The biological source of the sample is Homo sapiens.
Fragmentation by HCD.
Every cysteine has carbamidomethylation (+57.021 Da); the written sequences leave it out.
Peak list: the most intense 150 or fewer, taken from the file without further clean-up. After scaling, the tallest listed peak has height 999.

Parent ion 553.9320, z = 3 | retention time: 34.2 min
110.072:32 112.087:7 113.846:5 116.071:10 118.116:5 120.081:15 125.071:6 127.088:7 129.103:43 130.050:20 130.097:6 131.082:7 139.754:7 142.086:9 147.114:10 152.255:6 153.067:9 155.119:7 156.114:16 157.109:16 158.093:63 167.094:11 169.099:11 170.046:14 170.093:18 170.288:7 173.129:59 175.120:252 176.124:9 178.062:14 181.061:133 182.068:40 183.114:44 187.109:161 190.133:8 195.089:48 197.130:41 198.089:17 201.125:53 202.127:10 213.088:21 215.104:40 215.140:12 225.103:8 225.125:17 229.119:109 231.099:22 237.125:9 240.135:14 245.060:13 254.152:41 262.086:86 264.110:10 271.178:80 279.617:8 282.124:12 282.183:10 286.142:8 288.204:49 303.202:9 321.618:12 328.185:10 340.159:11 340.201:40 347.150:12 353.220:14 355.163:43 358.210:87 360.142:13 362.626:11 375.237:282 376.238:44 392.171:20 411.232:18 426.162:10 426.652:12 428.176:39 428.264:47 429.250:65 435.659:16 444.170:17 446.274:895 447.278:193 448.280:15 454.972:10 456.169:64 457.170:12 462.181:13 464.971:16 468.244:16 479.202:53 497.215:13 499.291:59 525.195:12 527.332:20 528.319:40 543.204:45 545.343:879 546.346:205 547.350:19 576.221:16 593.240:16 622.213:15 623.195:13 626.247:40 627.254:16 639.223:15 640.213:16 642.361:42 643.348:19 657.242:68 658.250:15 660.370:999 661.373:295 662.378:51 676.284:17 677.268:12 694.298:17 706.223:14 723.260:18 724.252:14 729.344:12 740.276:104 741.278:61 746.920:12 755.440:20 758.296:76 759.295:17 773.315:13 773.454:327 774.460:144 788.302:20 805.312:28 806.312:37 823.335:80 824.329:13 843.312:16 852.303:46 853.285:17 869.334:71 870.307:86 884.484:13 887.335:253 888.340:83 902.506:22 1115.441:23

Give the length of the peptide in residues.
15 residues in total.

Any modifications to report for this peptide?
Yes, the peptide bears oxidation on M2.

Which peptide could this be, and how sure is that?
NM[Oxidation]GHSNTEIDVASLR (prob. 99%)

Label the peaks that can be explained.
660.37 is y6; 446.27 is y4; 545.34 is y5; 773.45 is y7; 661.37 is y6 isotope; 375.24 is y3; 887.34 is b8; 175.12 is y1; 546.35 is y5 isotope; 447.28 is y4 isotope; 187.11 is int. DV-CO; 774.46 is y7 isotope; 229.12 is int. ID; 740.28 is b7-H2O; 358.21 is y3-NH3; 262.09 is b2; 870.31 is b8-NH3; 888.34 is b8 isotope; 271.18 is y2-NH3; 823.34 is b8-CH4SO; 758.30 is b7; 657.24 is b6; 429.25 is y4-NH3; 456.17 is b4; 158.09 is y1-NH3; 741.28 is b7-H2O isotope; 173.13 is int. SL-CO; 201.13 is int. SL; 479.20 is b5-CH4SO; 662.38 is y6 2nd isotope; 288.20 is y2; 195.09 is int. GH; 428.26 is y4-H2O; 543.20 is b5; 376.24 is y3 isotope; 183.11 is int. SL-H2O; 642.36 is y6-H2O; 215.10 is int. DV; 528.32 is y5-NH3; 428.18 is a4; 110.07 is imm(H); 1115.44 is b10; 902.51 is y8; 231.10 is int. TE; 213.09 is int. TE-H2O; 392.17 is b4-CH4SO; 527.33 is y5-H2O; 755.44 is y7-H2O; 547.35 is y5 2nd isotope; 643.35 is y6-NH3; 759.30 is b7 isotope; 198.09 is b2-CH4SO; 444.17 is b8++; 694.30 is b7-CH4SO; 640.21 is b6-NH3; 435.66 is b8-NH3++; 157.11 is y1-H2O; 658.25 is b6 isotope; 448.28 is y4 2nd isotope; 884.48 is y8-H2O; 245.06 is b2-NH3; 457.17 is b4 isotope; 525.20 is b5-H2O; 167.09 is int. GH-CO; 202.13 is int. SL isotope; 176.12 is y1 isotope; 286.14 is int. DVA; 112.09 is imm(R-NH3)